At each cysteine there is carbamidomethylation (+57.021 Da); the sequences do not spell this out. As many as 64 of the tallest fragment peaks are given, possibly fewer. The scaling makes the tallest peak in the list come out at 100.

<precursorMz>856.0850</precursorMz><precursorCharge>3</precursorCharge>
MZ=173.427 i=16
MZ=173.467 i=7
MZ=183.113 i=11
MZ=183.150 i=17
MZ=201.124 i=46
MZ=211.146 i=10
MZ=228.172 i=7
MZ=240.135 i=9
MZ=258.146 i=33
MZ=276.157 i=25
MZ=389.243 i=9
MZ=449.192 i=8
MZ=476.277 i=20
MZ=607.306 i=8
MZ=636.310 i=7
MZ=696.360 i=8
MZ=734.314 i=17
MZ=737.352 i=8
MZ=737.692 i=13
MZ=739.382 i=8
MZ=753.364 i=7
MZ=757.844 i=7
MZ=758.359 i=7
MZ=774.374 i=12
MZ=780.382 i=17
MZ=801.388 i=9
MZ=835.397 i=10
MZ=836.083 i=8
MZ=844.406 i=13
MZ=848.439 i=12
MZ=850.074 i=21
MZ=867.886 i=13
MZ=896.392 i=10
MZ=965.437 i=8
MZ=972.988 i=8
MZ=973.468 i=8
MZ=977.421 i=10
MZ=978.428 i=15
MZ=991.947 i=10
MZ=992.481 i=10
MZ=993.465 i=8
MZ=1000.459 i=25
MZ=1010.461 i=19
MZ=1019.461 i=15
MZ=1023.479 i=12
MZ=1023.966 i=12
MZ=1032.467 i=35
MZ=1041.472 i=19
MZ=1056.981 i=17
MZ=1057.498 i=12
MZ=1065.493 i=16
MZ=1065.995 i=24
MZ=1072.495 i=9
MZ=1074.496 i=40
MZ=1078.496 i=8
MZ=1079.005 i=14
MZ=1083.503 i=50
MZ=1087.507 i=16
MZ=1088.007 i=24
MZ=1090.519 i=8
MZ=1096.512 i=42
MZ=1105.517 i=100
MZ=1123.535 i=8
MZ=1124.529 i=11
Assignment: EVKPIAAEVDENERFPVETVEK plus a calcium ion in place of two protons (+37.947 Da), site not determined
Conf.: 40%
Neutral mass: 2565.233 Da
Peak identities: y2 = 276.157 | y4 = 476.277 | y10^2 = 636.310 | y12^2 = 757.844 | y17^2 = 1000.459 | y18^2 = 1056.981 | y19^2 = 1105.517 | y19^3 = 737.352 | b19^2 = 1096.512 | y2-H2O = 258.146 | y17-NH3^2 = 991.947 | b19-H2O^2 = 1087.507 | b19-NH3^2 = 1088.007 | a2 = 201.124 | prec-H2O^3 = 850.074 | y19^3 iso1 = 737.692

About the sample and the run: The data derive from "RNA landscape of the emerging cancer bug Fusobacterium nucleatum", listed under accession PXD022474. Organism(s): Fusobacterium nucleatum subsp. nucleatum ATCC 23726. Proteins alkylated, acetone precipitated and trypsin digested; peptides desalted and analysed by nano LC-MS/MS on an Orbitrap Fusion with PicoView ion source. Sample conditions: strain: ATCC 23726. Enzyme used for proteolysis: trypsin. Acquisition details: instrument Orbitrap Fusion, fragmentation HCD.